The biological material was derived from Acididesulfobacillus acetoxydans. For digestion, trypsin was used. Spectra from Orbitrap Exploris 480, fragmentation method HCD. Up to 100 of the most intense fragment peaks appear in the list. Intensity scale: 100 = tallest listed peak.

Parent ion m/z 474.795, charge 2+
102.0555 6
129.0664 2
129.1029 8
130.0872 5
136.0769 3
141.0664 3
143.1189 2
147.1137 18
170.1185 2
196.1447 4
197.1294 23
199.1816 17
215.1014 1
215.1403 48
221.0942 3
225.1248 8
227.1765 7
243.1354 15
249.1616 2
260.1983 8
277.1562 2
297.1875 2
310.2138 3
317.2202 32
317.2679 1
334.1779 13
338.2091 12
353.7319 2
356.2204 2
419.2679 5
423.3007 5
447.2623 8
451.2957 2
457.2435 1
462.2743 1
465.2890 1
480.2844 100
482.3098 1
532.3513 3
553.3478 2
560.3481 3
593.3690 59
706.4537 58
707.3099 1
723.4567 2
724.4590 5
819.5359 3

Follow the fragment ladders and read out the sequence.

The precursor appears at m/z 474.795 with charge 2+; its neutral mass is 947.575 Da.

y ladder, starting at 19.018 for water plus a proton, read from the C-terminus:
y1 147.1137: +128.0959 = K
y2 260.1983: +113.0846 = L/I
y3 317.2202: +57.0219 = G
y4 480.2844: +163.0642 = Y
y5 593.3690: +113.0846 = L/I
y6 706.4537: +113.0847 = L/I
y7 819.5359: +113.0822 = L/I
Delta mass, final y ion to intact peptide (MH+): 129.05 = E

b ladder (N-terminus first), start = proton (1.007):
b2 243.1354: +242.1281 = a gap consistent with E + L/I, or K + N
b3 356.2204: +113.0850 = L/I

The peptide ELLIYGLK is the match, with a theoretical mass of 947.569 Da. The steps do not tell L from I, so the letters chosen there are not shown by the ladders.

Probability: 99%
Peak labels:
| m/z | ion |
|---|---|
| 102.0555 | a1 |
| 129.1029 | y1-H2O |
| 130.0872 | y1-NH3 |
| 136.0769 | imm. Y |
| 147.1137 | y1 |
| 199.1816 | LL-CO internal |
| 215.1403 | a2 |
| 221.0942 | YG internal |
| 225.1248 | b2-H2O |
| 227.1765 | LL internal |
| 243.1354 | b2 |
| 249.1616 | IY-CO internal |
| 260.1983 | y2 |
| 277.1562 | IY internal |
| 297.1875 | y5^2 |
| 317.2202 | y3 |
| 334.1779 | IYG internal |
| 338.2091 | b3-H2O |
| 353.7319 | y6^2 |
| 356.2204 | b3 |
| 447.2623 | LIYG internal |
| 451.2957 | b4-H2O |
| 462.2743 | y4-H2O |
| 480.2844 | y4 |
| 593.3690 | y5 |
| 706.4537 | y6 |
| 819.5359 | y7 |